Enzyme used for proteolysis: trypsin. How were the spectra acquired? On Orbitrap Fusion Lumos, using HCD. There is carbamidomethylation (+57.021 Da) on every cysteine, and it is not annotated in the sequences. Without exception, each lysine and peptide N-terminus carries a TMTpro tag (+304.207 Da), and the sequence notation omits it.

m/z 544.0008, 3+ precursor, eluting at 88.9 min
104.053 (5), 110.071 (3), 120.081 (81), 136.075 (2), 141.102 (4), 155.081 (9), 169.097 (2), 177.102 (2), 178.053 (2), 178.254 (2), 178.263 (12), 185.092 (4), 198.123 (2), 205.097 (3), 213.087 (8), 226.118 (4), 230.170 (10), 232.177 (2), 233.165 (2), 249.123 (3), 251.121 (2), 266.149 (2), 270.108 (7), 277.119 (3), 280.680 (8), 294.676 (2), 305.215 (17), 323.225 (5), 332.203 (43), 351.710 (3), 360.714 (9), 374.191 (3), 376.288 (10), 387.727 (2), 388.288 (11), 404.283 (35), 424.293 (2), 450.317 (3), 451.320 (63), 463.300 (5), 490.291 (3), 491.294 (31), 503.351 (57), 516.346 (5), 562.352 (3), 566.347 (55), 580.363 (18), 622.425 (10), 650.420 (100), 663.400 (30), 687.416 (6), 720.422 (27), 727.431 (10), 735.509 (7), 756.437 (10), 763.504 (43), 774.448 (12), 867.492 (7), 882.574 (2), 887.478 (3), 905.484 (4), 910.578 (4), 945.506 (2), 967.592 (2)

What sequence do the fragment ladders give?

For the precursor at m/z 544.0008 in charge state 3+, the neutral mass is 1628.981 Da.

Start at 19.018 (water plus a proton) and follow the y series from the C-terminus:
y1 451.320: +432.302 = K(+304.21)
y2 566.347: +115.027 = D
y3 663.400: +97.053 = P
y4 720.422: +57.022 = G
y5 867.492: +147.070 = F
MH+ - last y ion: 762.50 = a gap, left open

Beginning at a proton (1.007), read the b ions from the N-terminus:
b1 404.283: +403.276 = V with the terminal +304.21
b2 503.351: +99.068 = V
b3 650.420: +147.069 = F
b4 763.504: +113.084 = L/I
b5 910.578: +147.074 = F
b6 967.592: +57.014 = G
(MH+ - H2O) less the final b ion: 644.39 = a gap, left open

The match is VVFIFGPDK (calculated mass 1628.979 Da). The mass differences alone cannot distinguish L from I.

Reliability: near certain
Peak assignments: imm. F at 120.081; internal GP at 155.081; internal FG-CO at 177.102; internal PD-CO at 185.092; internal FG at 205.097; internal PD at 213.087; internal GPD at 270.108; cleaved tag at 305.215; y3 2+ at 332.203; y4-H2O 2+ at 351.710; y4 2+ at 360.714; a1 at 376.288; b1 at 404.283; y1 at 451.320; b2 at 503.351; y2 at 566.347; a3 at 622.425; b3 at 650.420; y3 at 663.400; y4 at 720.422; a4 at 735.509; b4 at 763.504; y5 at 867.492; a5 at 882.574; b5 at 910.578; b6 at 967.592
Probably co-isolated: WPVSMFEK/3 at m/z 544.64, with y2 at 580.363; b3 at 687.416; y3 at 727.431; b4 at 774.448; b5 at 905.484; y5 at 945.506